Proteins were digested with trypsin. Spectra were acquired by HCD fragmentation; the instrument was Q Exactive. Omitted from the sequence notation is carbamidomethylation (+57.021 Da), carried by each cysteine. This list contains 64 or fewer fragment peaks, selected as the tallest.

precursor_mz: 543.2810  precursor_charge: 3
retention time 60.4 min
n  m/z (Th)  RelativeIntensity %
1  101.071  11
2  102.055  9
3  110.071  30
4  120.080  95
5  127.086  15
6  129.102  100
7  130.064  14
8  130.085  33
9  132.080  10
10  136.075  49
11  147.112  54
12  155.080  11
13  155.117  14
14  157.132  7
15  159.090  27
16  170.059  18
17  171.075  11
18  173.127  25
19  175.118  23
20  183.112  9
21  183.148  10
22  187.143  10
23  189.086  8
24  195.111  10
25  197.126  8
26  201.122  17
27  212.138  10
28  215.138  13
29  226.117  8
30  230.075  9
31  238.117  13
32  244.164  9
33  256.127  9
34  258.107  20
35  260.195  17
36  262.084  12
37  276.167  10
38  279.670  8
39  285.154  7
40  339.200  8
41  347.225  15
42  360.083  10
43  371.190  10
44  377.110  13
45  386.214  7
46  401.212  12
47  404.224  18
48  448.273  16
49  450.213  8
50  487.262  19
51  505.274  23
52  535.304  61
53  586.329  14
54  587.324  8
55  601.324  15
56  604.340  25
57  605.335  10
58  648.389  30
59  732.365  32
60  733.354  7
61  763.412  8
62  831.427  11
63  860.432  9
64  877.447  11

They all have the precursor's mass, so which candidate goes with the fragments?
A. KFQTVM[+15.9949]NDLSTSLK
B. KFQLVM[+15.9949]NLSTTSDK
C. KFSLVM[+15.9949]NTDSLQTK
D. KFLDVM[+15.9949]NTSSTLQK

Candidate A. Looking at matched b and y ions, we get 12 for A, 6 for B, 2 for C and 2 for D.

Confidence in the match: secure, 99%
Fragment ions: [(129.10, "y1-H2O"), (120.08, "immonium F"), (535.30, "y5"), (147.11, "y1"), (130.09, "y1-NH3"), (732.37, "b13-H2O^2+"), (648.39, "y6"), (173.13, "int TV-CO"), (604.34, "b5"), (505.27, "b4"), (487.26, "b4-H2O"), (404.22, "b3"), (201.12, "int TV"), (260.20, "y2"), (448.27, "y4"), (347.23, "y3"), (586.33, "b5-H2O"), (377.11, "int M[+15.9949]ND"), (262.08, "int M[+15.9949]N"), (171.08, "int ST-H2O"), (877.45, "y8"), (101.07, "immonium Q"), (276.17, "b2"), (230.08, "int ND"), (860.43, "y8-NH3"), (183.11, "int TV-H2O"), (189.09, "int ST"), (763.41, "y7"), (386.21, "b3-H2O"), (733.35, "b6-H2O")]